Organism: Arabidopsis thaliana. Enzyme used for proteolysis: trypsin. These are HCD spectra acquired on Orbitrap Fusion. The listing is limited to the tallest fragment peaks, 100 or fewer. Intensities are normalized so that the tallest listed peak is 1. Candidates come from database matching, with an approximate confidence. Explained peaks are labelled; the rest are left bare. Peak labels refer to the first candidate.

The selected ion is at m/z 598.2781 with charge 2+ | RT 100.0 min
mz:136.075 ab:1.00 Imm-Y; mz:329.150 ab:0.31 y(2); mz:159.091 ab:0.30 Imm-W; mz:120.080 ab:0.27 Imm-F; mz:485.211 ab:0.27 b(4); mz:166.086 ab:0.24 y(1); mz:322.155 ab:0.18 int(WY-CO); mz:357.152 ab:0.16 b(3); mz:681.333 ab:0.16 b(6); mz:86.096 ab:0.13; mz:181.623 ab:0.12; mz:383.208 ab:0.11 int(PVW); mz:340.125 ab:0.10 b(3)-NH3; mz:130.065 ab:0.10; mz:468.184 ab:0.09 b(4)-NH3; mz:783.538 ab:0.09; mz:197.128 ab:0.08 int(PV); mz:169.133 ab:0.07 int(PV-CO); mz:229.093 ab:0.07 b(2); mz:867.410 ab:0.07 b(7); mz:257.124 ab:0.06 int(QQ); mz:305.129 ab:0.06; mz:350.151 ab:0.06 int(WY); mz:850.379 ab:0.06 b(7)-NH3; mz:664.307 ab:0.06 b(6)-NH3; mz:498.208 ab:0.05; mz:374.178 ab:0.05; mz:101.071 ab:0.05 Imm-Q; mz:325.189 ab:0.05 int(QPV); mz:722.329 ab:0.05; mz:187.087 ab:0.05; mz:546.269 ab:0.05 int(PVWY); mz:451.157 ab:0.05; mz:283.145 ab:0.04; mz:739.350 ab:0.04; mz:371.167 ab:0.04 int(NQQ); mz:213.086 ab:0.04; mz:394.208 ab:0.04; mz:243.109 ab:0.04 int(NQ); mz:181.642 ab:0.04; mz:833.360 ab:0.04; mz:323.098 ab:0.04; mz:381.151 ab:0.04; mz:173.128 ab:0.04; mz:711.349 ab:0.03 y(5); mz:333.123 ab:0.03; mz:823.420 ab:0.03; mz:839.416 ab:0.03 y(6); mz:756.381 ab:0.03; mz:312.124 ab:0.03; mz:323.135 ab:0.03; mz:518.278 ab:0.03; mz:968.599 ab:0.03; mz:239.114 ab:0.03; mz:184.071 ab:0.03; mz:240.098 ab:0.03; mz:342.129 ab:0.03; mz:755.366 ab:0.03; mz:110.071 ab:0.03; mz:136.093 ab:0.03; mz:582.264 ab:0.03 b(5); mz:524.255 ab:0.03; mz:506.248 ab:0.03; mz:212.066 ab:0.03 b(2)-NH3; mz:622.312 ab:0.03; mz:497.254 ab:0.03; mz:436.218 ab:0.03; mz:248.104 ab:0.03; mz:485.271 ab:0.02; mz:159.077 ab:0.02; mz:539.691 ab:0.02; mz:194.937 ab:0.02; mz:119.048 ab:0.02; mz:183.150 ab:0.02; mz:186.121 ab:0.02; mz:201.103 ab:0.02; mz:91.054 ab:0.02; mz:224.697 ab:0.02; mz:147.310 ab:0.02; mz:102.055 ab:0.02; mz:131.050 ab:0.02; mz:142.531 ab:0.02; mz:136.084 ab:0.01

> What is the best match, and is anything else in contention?
NNQQPVWYF (99%)